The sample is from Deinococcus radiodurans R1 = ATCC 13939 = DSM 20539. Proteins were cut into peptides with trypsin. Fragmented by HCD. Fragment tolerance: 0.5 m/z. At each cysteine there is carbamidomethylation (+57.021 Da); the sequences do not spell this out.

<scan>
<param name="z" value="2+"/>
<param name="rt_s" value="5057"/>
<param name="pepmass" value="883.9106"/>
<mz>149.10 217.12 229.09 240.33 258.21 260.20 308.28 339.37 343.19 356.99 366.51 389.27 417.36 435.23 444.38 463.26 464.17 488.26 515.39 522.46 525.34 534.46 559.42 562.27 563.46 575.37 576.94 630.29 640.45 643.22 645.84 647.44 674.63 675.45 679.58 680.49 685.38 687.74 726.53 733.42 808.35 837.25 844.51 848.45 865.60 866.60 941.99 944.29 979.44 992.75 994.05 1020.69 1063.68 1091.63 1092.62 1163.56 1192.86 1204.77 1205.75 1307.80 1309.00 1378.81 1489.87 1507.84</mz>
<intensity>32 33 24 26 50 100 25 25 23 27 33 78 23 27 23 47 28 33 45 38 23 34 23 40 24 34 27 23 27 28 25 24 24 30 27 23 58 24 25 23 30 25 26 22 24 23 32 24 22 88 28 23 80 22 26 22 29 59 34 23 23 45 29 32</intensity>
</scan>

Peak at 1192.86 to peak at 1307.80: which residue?
A residue mass of 115.03, that of aspartate (D), matches the observed gap of 114.94.

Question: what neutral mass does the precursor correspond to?
From (m/z − 1.00728) × 2 we get 1765.807 Da.

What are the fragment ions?
258.21 = y2-H2O; 260.20 = b2; 389.27 = b3 or y3; 575.37 = b5; 992.75 = y8; 1063.68 = y9; 1192.86 = y10; 1307.80 = y11; 1378.81 = y12; 1489.87 = y13-H2O; 1507.84 = y13

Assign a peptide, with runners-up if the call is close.
MQEADEAFEVEVLEK [99%]

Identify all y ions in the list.
y8, y9, y10, y11, y12 and y13.

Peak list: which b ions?
b2 and b5.

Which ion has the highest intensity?
The peak at m/z 260.20 is b2: the first 2 residues (MQ), charge 1+.